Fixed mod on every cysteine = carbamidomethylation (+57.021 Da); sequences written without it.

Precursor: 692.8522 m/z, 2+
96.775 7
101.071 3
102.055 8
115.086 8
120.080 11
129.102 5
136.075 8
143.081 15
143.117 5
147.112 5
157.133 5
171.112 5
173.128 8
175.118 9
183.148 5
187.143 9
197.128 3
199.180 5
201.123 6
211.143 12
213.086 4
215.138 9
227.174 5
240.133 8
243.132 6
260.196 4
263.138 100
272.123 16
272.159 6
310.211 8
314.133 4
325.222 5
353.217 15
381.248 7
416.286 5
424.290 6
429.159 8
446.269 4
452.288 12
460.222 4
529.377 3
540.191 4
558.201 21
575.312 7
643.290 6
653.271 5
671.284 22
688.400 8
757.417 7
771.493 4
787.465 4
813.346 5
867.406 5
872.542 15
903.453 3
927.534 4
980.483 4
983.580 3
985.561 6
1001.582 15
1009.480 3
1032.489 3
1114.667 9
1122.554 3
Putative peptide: AAPLVPDTDEIPF, firm
Elemental formula: C64H97N13O21
Bond coverage: 6 of 12
Observed mass: 1383.690 Da
Peptide ends: one end was not made by the enzyme
Stretches of unproven order: P6-E10, P12-F13
Peaks accounted for: 263.138 y2, 1032.489 y9, 143.081 b2, 240.133 b3, 353.217 b4, 452.288 b5, 1009.480 b10, 1122.554 b11, 115.086 a2, 325.222 a4, 424.290 a5, 310.211 int PLV, 314.133 int PDT, 381.248 int APLV, 429.159 int PDTD, 558.201 int PDTDE, 671.284 int PDTDEI, 102.055 imm E, 120.080 imm F

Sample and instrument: Conditions of this sample: organism: Synechococcus; treatment: cyanophage infection. Digest: trypsin. Instrument and fragmentation method: Q Exactive, HCD.